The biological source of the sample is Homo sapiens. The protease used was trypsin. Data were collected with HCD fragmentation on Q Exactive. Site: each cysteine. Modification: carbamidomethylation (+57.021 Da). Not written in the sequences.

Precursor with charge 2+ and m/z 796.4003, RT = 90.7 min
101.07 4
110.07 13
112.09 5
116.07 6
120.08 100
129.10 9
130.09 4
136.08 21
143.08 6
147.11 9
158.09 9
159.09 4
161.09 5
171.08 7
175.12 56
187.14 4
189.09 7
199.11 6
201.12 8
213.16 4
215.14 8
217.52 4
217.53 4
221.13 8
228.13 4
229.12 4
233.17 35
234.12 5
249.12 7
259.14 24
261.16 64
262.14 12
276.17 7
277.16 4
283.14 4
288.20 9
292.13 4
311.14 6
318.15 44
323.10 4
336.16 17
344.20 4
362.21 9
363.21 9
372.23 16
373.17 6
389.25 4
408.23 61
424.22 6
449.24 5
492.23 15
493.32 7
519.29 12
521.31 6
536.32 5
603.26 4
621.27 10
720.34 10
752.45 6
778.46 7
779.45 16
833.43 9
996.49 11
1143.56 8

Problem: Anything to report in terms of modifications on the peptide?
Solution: No modifications to list.

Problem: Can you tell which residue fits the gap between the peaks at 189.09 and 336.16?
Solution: Observed 147.07, residue mass 147.07, matched to phenylalanine (F).

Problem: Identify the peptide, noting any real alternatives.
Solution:
* STFLFYLVETEDK, near certain, 99%

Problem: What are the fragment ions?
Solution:
120.08  F immonium
129.10  y1-H2O
130.09  y1-NH3
136.08  Y immonium
147.11  y1
161.09  a2
171.08  b2-H2O
189.09  b2
262.14  y2
318.15  b3-H2O
336.16  b3
344.20  int. TFL-H2O
362.21  int. TFL
373.17  y3-H2O
408.23  int. FLF
424.22  int. LFY
449.24  b4
492.23  y4
603.26  y5-H2O
621.27  y5
720.34  y6
833.43  y7
996.49  y8
1143.56  y9

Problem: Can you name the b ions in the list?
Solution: b2, b3 and b4.

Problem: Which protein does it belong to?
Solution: Protein TASOR 2 (TASOR2, Q5VWN6), residues 2183 to 2195.

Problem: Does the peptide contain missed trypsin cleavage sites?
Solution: Missed sites: 0.